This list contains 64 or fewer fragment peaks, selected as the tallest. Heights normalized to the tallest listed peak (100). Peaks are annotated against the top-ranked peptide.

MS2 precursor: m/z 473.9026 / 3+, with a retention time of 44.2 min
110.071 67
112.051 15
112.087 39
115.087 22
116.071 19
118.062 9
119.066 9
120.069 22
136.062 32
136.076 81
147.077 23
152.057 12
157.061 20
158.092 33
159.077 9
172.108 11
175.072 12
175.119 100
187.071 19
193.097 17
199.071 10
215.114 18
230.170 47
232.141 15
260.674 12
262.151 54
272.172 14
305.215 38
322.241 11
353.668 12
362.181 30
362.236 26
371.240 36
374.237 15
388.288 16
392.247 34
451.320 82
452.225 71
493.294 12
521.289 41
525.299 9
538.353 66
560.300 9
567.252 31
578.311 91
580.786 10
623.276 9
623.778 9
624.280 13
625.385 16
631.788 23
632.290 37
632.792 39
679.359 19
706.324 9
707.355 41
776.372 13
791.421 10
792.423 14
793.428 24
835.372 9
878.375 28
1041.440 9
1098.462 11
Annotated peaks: imm R-NH3 = 112.09, imm Y = 136.08, y1-NH3+ = 158.09, y1+ = 175.12, y2-NH3+ = 215.11, y2+ = 232.14, cleaved tag = 305.22, y6-NH3++ = 353.67, y6++ = 362.18, b1+ = 362.24, y4+ = 452.23, b2+ = 525.30, y5+ = 567.25, y6-NH3+ = 706.32, y8-NH3+ = 878.38, y9-NH3+ = 1041.44
Interpretation: (tmtpro)-GYGDRDGYGR [99%]
Modifications: a TMTpro tag on the N-terminus
Intensity explained: 32%
Bond coverage: 7 of 9
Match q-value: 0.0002
Protein: RNA binding motif protein, X-linked-like-1 (RBMXL1, Q96E39)
Organism: Homo sapiens
Order not fixed by the main ion series: G3-D4, G7-Y8

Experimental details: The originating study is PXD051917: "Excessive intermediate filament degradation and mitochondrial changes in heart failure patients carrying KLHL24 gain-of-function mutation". Species sampled: Homo sapiens. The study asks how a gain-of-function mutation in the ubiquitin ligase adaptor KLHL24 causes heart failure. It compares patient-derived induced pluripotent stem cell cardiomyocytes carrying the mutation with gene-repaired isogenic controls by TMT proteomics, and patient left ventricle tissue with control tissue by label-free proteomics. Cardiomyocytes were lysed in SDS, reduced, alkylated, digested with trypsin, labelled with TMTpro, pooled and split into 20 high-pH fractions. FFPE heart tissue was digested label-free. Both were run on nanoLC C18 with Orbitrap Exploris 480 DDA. Cleavage enzyme: trypsin. Precursors were fragmented using HCD; instrument: Orbitrap Exploris 480.